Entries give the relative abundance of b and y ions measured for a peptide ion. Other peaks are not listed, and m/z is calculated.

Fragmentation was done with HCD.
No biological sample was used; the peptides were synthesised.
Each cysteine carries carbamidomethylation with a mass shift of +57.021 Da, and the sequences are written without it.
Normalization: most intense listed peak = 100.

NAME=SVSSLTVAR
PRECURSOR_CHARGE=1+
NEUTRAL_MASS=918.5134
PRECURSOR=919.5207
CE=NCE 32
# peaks
> 175.119 100.00 [y(1)]
> 187.108 9.08 [b(2)]
> 246.156 11.36 [y(2)]
> 345.224 11.63 [y(3)]
> 446.272 18.59 [y(4)]
> 474.256 12.89 [b(5)]
> 575.304 21.02 [b(6)]
> 674.372 12.06 [b(7)]
//

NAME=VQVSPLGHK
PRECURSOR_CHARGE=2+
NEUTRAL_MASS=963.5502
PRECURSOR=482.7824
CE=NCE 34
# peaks
> 147.113 14.88 [y(1)]
> 228.134 100.00 [b(2)]
> 276.169 8.23 [y(5)++]
> 284.172 41.92 [y(2)]
> 319.685 3.96 [y(6)++]
> 327.203 7.01 [b(3)]
> 341.193 28.66 [y(3)]
> 369.219 0.37 [y(7)++]
> 409.730 0.75 [b(8)++]
> 414.235 1.26 [b(4)]
> 433.248 2.34 [y(8)++]
> 454.277 7.88 [y(4)]
> 551.330 52.64 [y(5)]
> 638.362 49.95 [y(6)]
> 737.430 63.77 [y(7)]
> 818.452 1.81 [b(8)]
> 865.489 3.79 [y(8)]
//

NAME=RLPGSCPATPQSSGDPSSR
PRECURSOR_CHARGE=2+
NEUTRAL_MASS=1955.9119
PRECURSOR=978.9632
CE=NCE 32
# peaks
> 175.119 2.66 [y(1)]
> 270.192 2.54 [b(2)]
> 446.236 100.00 [y(4)]
> 671.329 1.55 [b(6)]
> 839.419 1.21 [b(8)]
> 900.913 1.15 [y(18)++]
> 940.467 4.70 [b(9)]
> 1017.460 2.00 [y(10)]
> 1286.597 1.82 [y(13)]
> 1396.664 0.94 [b(14)]
> 1511.691 48.85 [b(15)]
> 1687.734 1.84 [y(17)]
//

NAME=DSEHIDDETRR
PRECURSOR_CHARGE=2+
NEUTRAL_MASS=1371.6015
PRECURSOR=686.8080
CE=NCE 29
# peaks
> 175.119 22.56 [y(1)]
> 432.268 5.83 [y(3)]
> 469.168 12.33 [b(4)]
> 521.257 33.13 [y(8)++]
> 561.310 11.69 [y(4)]
> 582.252 7.43 [b(5)]
> 629.295 100.00 [y(10)++]
> 676.337 21.02 [y(5)]
> 697.279 24.35 [b(6)]
> 791.364 4.89 [y(6)]
> 812.306 15.25 [b(7)]
> 904.448 3.02 [y(7)]
> 941.348 1.94 [b(8)]
> 1198.497 11.19 [b(10)]
//

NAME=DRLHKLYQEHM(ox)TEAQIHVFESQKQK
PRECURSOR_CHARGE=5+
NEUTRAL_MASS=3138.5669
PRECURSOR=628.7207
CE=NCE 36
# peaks
> 147.113 100.00 [y(1)]
> 261.643 8.10 [b(4)++]
> 266.166 7.72 [y(4)++]
> 272.135 18.46 [b(2)]
> 275.171 21.72 [y(2)]
> 325.690 99.41 [b(5)++]
> 382.232 42.97 [b(6)++]
> 385.219 15.70 [b(3)]
> 403.266 10.40 [y(3)]
> 415.231 4.27 [y(10)+++]
> 440.898 19.46 [b(10)+++]
> 447.738 5.41 [y(7)++]
> 463.764 8.62 [b(7)++]
> 489.910 12.51 [b(11)+++]
> 497.272 8.83 [y(8)++]
> 522.278 55.37 [b(4)]
> 523.593 6.71 [b(12)+++]
> 527.793 6.12 [b(8)++]
> 565.801 14.48 [y(9)++]
> 566.607 13.33 [b(13)+++]
> 590.286 17.87 [b(14)+++]
> 592.315 19.42 [b(9)++]
> 618.357 14.79 [y(5)]
> 622.343 7.36 [y(10)++]
> 632.972 12.70 [b(15)+++]
> 650.373 17.18 [b(5)]
> 660.844 27.03 [b(10)++]
> 686.373 5.39 [y(11)++]
> 716.353 4.95 [b(17)+++]
> 721.891 6.39 [y(12)++]
> 747.400 14.12 [y(6)]
> 749.376 8.44 [b(18)+++]
> 786.412 8.10 [y(13)++]
> 836.936 10.15 [y(14)++]
> 884.925 14.25 [b(14)++]
> 894.468 36.74 [y(7)]
> 948.955 18.46 [b(15)++]
> 993.536 16.02 [y(8)]
> 1005.497 6.65 [b(16)++]
> 1130.595 5.81 [y(9)]
//

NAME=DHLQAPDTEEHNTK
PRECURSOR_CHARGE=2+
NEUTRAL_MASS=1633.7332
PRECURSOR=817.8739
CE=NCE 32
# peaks
> 248.160 3.34 [y(2)]
> 253.093 100.00 [b(2)]
> 362.203 6.73 [y(3)]
> 366.177 56.20 [b(3)]
> 494.236 29.88 [b(4)]
> 499.262 14.34 [y(4)]
> 565.273 21.58 [b(5)]
> 628.305 7.10 [y(5)]
> 757.348 3.19 [y(6)]
> 760.360 6.04 [y(13)++]
> 858.395 9.76 [y(7)]
> 973.422 4.30 [y(8)]
> 1070.475 55.96 [y(9)]
> 1136.485 3.22 [b(10)]
> 1141.512 29.08 [y(10)]
> 1269.571 13.38 [y(11)]
> 1382.655 20.53 [y(12)]
//

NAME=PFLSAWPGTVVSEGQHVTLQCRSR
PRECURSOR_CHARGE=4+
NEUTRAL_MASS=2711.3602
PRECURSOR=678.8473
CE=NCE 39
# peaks
> 175.119 57.47 [y(1)]
> 245.128 100.00 [b(2)]
> 262.151 18.69 [y(2)]
> 358.213 32.18 [b(3)]
> 386.205 4.96 [y(9)+++]
> 410.216 4.38 [y(6)++]
> 445.245 13.66 [b(4)]
> 460.740 9.17 [y(7)++]
> 510.274 14.99 [y(8)++]
> 516.282 29.15 [b(5)]
> 578.804 24.21 [y(9)++]
> 642.833 4.33 [y(10)++]
> 671.344 67.43 [y(11)++]
> 702.361 34.86 [b(6)]
> 735.865 24.17 [y(12)++]
> 779.381 98.05 [y(13)++]
> 828.915 83.50 [y(14)++]
> 856.435 5.01 [b(8)]
> 878.450 35.21 [y(15)++]
> 920.473 15.14 [y(7)]
> 928.973 12.03 [y(16)++]
> 957.483 35.91 [b(9)]
> 957.484 35.91 [y(17)++]
> 1006.011 41.58 [y(18)++]
> 1341.680 3.70 [y(11)]
//

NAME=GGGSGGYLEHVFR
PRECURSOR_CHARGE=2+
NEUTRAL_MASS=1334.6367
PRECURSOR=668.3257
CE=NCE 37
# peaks
> 115.050 22.73 [b(2)]
> 172.072 21.81 [b(3)]
> 175.119 51.27 [y(1)]
> 259.104 17.47 [b(4)]
> 316.125 4.84 [b(5)]
> 322.187 48.02 [y(2)]
> 373.147 4.36 [b(6)]
> 400.724 10.05 [y(6)++]
> 421.256 39.92 [y(3)]
> 482.256 6.57 [y(7)++]
> 510.767 10.63 [y(8)++]
> 536.210 2.82 [b(7)]
> 539.277 8.76 [y(9)++]
> 558.315 100.00 [y(4)]
> 582.793 6.92 [y(10)++]
> 611.304 4.78 [y(11)++]
> 687.357 93.55 [y(5)]
> 800.441 80.91 [y(6)]
> 963.505 30.20 [y(7)]
> 1020.526 40.36 [y(8)]
> 1077.548 52.64 [y(9)]
> 1164.580 7.24 [y(10)]
> 1221.601 4.63 [y(11)]
//

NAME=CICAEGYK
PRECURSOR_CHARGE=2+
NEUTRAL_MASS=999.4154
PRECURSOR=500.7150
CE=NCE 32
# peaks
> 147.113 9.42 [y(1)]
> 274.122 13.28 [b(2)]
> 310.176 5.75 [y(2)]
> 364.158 2.73 [y(6)++]
> 367.198 22.28 [y(3)]
> 420.700 1.37 [y(7)++]
> 434.153 4.62 [b(3)]
> 496.240 11.59 [y(4)]
> 505.190 1.13 [b(4)]
> 567.277 21.72 [y(5)]
> 727.308 100.00 [y(6)]
> 840.392 11.63 [y(7)]
//

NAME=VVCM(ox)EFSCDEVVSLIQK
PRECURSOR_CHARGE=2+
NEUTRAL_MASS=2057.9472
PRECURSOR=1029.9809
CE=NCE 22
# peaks
> 147.113 3.47 [y(1)]
> 275.171 19.18 [y(2)]
> 359.175 10.71 [b(3)]
> 388.255 28.08 [y(3)]
> 501.340 10.19 [y(4)]
> 506.210 7.97 [b(4)]
> 588.372 52.29 [y(5)]
> 635.253 18.31 [b(5)]
> 687.440 20.48 [y(6)]
> 782.321 22.95 [b(6)]
> 786.508 7.83 [y(7)]
> 869.353 3.03 [b(7)]
> 915.551 2.94 [y(8)]
> 930.912 100.00 [y(15)++]
> 980.447 3.92 [y(16)++]
> 1190.609 18.20 [y(10)]
> 1273.453 10.01 [b(10)]
> 1277.641 44.24 [y(11)]
> 1372.522 15.14 [b(11)]
> 1424.709 27.25 [y(12)]
> 1471.590 21.75 [b(12)]
> 1553.752 8.03 [y(13)]
> 1671.706 3.44 [b(14)]
> 1700.787 8.66 [y(14)]
> 1784.790 4.42 [b(15)]
//

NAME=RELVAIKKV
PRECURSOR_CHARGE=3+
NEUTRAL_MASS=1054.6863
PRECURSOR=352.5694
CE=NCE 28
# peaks
> 118.086 3.22 [y(1)]
> 187.642 0.41 [y(3)++]
> 244.184 3.41 [y(4)++]
> 246.181 24.61 [y(2)]
> 249.655 0.79 [b(4)++]
> 279.702 7.59 [y(5)++]
> 285.174 0.51 [b(5)++]
> 286.151 30.96 [b(2)]
> 329.237 0.98 [y(6)++]
> 374.276 24.60 [y(3)]
> 399.235 100.00 [b(3)]
> 469.811 1.75 [b(8)++]
> 487.360 10.61 [y(4)]
> 498.303 36.35 [b(4)]
> 558.397 21.94 [y(5)]
> 569.341 20.62 [b(5)]
> 657.466 1.39 [y(6)]
> 682.425 7.19 [b(6)]
> 810.520 6.03 [b(7)]
//

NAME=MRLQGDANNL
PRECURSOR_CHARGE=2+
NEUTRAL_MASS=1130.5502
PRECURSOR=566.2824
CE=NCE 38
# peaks
> 132.102 6.43 [y(1)]
> 246.145 5.31 [y(2)]
> 288.149 16.83 [b(2)]
> 293.660 0.95 [b(5)++]
> 351.174 8.06 [b(6)++]
> 401.233 9.19 [b(3)]
> 443.714 1.65 [b(8)++]
> 529.292 25.98 [b(4)]
> 586.313 12.07 [b(5)]
> 701.340 100.00 [b(6)]
> 772.377 26.03 [b(7)]
> 886.420 38.82 [b(8)]
> 1000.463 10.16 [b(9)]
//

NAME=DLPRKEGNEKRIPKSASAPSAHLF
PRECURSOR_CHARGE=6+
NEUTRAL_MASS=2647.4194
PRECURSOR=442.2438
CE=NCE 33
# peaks
> 166.086 94.68 [y(1)]
> 204.127 2.11 [b(5)+++]
> 229.118 34.11 [b(2)]
> 279.170 19.13 [y(2)]
> 336.179 100.00 [y(6)++]
> 370.208 4.10 [b(6)++]
> 371.698 2.74 [y(7)++]
> 416.229 67.04 [y(3)]
> 441.909 10.61 [b(11)+++]
> 442.579 9.54 [y(13)+++]
> 479.604 5.64 [b(12)+++]
> 482.272 10.20 [b(4)]
> 487.266 37.06 [y(4)]
> 511.955 3.46 [b(13)+++]
> 537.311 7.23 [y(15)+++]
> 554.653 53.86 [b(14)+++]
> 574.298 66.50 [y(5)]
> 580.325 7.56 [y(16)+++]
> 583.664 13.33 [b(15)+++]
> 607.343 36.13 [b(16)+++]
> 636.353 11.89 [b(17)+++]
> 637.346 6.26 [y(18)+++]
> 660.032 8.61 [b(18)+++]
> 663.364 10.03 [y(13)++]
> 671.351 27.51 [y(6)]
> 718.902 5.76 [b(12)++]
> 739.410 4.08 [b(6)]
> 831.476 6.22 [b(14)++]
//